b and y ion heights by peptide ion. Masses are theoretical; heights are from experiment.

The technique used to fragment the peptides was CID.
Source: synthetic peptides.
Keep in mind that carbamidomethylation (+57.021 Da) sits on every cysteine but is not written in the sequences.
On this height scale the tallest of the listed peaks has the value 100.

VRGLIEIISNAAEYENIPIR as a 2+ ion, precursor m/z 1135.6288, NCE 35
385.256(17) = y3;426.282(3) = b4;498.340(10) = y4;539.366(10) = b5;548.330(1) = b10^2;583.848(2) = b11^2;588.306(1) = y10^2;612.383(57) = y5
619.367(2) = b12^2;645.328(1) = y11^2;668.409(51) = b6;741.425(12) = y6;745.386(2) = y13^2;765.420(9) = b14^2;781.493(18) = b7;866.449(16) = y15^2
894.577(27) = b8;904.489(100) = y7;943.505(5) = b17^2;979.533(4) = y17^2;981.609(11) = b9;992.031(4) = b18^2;1008.044(5) = y18^2;1033.531(17) = y8
1048.573(5) = b19^2;1086.095(5) = y19^2;1095.652(39) = b10;1104.568(45) = y9;1166.689(16) = b11;1175.605(29) = y10;1237.726(16) = b12;1289.648(21) = y11
1366.769(77) = b13;1376.680(62) = y12;1489.765(47) = y13;1529.832(7) = b14;1602.849(64) = y14;1658.875(42) = b15;1731.891(24) = y15;1772.918(17) = b16
1844.975(12) = y16;1886.002(25) = b17;1958.059(3) = y17

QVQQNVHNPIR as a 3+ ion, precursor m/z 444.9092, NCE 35
175.119(2) = y1;193.132(2) = y3^2;228.134(6) = b2;250.153(1) = y4^2;288.203(1) = y2;318.682(14) = y5^2;356.193(3) = b3;368.217(14) = y6^2
385.256(4) = y3;417.714(2) = b7^2;425.238(68) = y7^2;474.736(1) = b8^2;484.251(1) = b4;489.267(100) = y8^2;499.299(6) = y4;523.262(1) = b9^2
553.297(46) = y9^2;579.804(1) = b10^2;598.294(1) = b5;602.831(3) = y10^2;636.358(3) = y5;697.363(1) = b6;735.426(1) = y6;849.469(1) = y7

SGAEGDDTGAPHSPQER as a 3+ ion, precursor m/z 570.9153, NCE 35
175.119(1) = y1;216.098(5) = b3;265.140(1) = y4^2;304.162(1) = y2;345.140(7) = b4;377.186(1) = y6^2;402.162(1) = b5;425.712(5) = y7^2
432.220(1) = y3;461.230(2) = y8^2;489.741(5) = y9^2;517.189(7) = b6;529.273(1) = y4;540.265(7) = y10^2;548.221(1) = b12^2;591.737(1) = b13^2
597.779(6) = y11^2;616.305(2) = y5;632.216(1) = b7;640.263(1) = b14^2;655.292(8) = y12^2;683.803(100) = y13^2;704.292(1) = b15^2;733.263(1) = b8
748.324(44) = y14^2;753.364(1) = y6;768.813(1) = b16^2;783.843(12) = y15^2;790.285(1) = b9;812.353(2) = y16^2;850.417(3) = y7;861.322(1) = b10
921.454(1) = y8;958.375(1) = b11;978.475(1) = y9;1079.523(1) = y10;1095.434(1) = b12;1182.466(1) = b13;1194.550(1) = y11

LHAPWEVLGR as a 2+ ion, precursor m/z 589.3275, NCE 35
175.119(1) = y1;232.140(1) = y2;251.150(50) = b2;287.171(1) = y5^2;322.187(47) = b3;345.224(1) = y3;380.211(1) = y6^2;417.219(1) = b7^2
419.240(1) = b4;428.737(1) = y7^2;444.293(4) = y4;464.256(6) = y8^2;502.272(1) = b9^2;532.785(23) = y9^2;573.336(2) = y5;605.319(1) = b5
734.362(3) = b6;759.415(2) = y6;833.430(1) = b7;856.468(100) = y7;927.505(89) = y8;946.515(2) = b8;1003.536(1) = b9;1064.564(1) = y9

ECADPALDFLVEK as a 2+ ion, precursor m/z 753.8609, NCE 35
276.155(5) = y2;290.081(3) = b2;361.118(2) = b3;375.224(8) = y3;432.247(1) = y7^2;467.766(1) = y8^2;476.145(5) = b4;488.308(6) = y4
516.292(22) = y9^2;573.806(5) = y10^2;609.324(1) = y11^2;635.376(14) = y5;644.234(1) = b6;689.340(2) = y12^2;750.403(1) = y6;757.319(1) = b7
863.487(19) = y7;872.345(2) = b8;934.524(6) = y8;1019.414(1) = b9;1031.577(100) = y9;1132.498(2) = b10;1146.604(17) = y10;1217.641(14) = y11
1231.566(2) = b11;1360.609(1) = b12;1377.672(1) = y12

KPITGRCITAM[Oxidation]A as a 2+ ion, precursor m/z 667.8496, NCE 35
226.155(6) = b2;237.090(6) = y2;308.127(4) = y3;327.208(5) = b6^2;339.239(6) = b3;407.224(1) = b7^2;409.175(4) = y4;440.287(4) = b4
463.766(2) = b8^2;497.308(2) = b5;514.289(2) = b9^2;522.259(16) = y5;549.808(15) = b10^2;555.276(5) = y10^2;603.802(25) = y11^2;623.326(100) = b11^2
653.409(13) = b6;682.290(2) = y6;813.440(7) = b7;838.391(1) = y7;895.412(8) = y8;926.524(8) = b8;996.460(16) = y9;1027.572(6) = b9
1098.609(5) = b10;1109.544(12) = y10;1206.597(16) = y11

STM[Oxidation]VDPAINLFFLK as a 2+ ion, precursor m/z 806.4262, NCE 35
260.197(1) = y2;336.122(8) = b3;407.265(10) = y3;435.191(9) = b4;483.295(1) = y8^2;550.218(28) = b5;554.334(8) = y4;589.334(1) = y10^2
647.271(1) = b6;667.418(4) = y5;712.386(30) = y12^2;718.308(4) = b7;762.910(1) = y13^2;781.461(20) = y6;831.392(12) = b8;894.545(6) = y7
945.435(2) = b9;965.582(2) = y8;1058.519(5) = b10;1062.635(100) = y9;1177.662(44) = y10;1205.587(6) = b11;1276.730(17) = y11;1352.656(2) = b12
1423.765(1) = y12;1465.740(3) = b13;1524.813(1) = y13

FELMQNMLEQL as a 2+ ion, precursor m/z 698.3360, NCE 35
260.160(10) = y2;277.118(8) = b2;389.203(12) = y3;390.202(19) = b3;502.287(58) = y4;521.243(33) = b4;633.328(49) = y5;649.301(100) = b5
747.371(53) = y6;763.344(19) = b6;875.429(33) = y7;894.385(44) = b7;1006.470(10) = y8;1007.469(44) = b8;1119.554(13) = y9;1136.511(62) = b9
1248.596(4) = y10;1264.570(8) = b10